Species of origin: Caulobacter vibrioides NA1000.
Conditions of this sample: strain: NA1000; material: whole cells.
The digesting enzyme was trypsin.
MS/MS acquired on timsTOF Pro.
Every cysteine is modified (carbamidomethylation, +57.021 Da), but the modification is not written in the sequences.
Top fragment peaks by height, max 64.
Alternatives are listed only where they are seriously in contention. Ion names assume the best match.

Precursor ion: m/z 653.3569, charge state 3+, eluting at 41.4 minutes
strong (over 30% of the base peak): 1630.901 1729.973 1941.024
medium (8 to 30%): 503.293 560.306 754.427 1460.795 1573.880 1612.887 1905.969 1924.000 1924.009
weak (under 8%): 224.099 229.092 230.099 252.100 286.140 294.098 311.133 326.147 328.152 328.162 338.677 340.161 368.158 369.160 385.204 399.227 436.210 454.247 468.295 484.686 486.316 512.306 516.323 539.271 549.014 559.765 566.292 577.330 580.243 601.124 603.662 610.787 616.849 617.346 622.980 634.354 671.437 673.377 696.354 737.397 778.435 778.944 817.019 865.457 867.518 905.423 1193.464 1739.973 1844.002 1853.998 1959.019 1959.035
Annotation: 229.092 b2, 286.140 int GLD, 311.133 b3-NH3, 328.162 b3, 368.158 b4-NH3, 516.323 y4, 560.306 y9(2+), 577.330 y15(3+), 616.849 y10(2+), 673.377 y11(2+), 737.397 y6-NH3, 754.427 y6, 778.435 y13-H2O(2+), 778.944 y13-NH3(2+), 867.518 y7, 1460.795 y12, 1573.880 y13, 1612.887 y14-H2O, 1630.901 y14, 1729.973 y15, 1844.002 y16
Ranking:
1. NNVGLDLLDHLTHNVKR [almost certain, 99%]
Formula: C84H140N28O26 | Intensity explained: 57% | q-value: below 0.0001